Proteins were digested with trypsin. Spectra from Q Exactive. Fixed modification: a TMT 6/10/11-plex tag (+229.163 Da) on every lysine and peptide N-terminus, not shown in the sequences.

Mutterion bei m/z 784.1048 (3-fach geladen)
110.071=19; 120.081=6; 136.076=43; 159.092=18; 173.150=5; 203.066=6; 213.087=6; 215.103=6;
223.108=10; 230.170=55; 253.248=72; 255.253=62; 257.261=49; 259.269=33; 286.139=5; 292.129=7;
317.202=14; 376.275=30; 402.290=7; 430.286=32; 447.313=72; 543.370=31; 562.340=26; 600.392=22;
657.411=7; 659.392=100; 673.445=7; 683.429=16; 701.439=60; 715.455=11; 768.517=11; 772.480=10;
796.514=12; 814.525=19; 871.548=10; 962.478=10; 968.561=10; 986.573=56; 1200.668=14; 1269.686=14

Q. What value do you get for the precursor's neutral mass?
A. Taking the proton mass 1.00728 off the m/z and then multiplying by 3 gives 2349.293 Da.

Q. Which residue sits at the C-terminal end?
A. K (lysine).

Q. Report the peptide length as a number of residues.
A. 18 residues in total.

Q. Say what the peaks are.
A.
376.275 → y1
447.313 → y2
562.340 → y3
659.392 → y4
772.480 → y5
317.202 → b1
430.286 → b2
543.370 → b3
600.392 → b4
701.439 → b5
814.525 → b6
871.548 → b7
986.573 → b8
1200.668 → b10
683.429 → b5-H2O
796.514 → b6-H2O
968.561 → b8-H2O
1269.686 → b11-H2O
402.290 → a2
673.445 → a5
203.066 → int. DS
213.087 → int. PD
215.103 → int. DV
286.139 → int. IGD
292.129 → int. YQ
136.076 → imm. Y
230.170 → cleaved tag

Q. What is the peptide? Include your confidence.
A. {"SIIGTIGDVDSYQLPDAK": 0.99}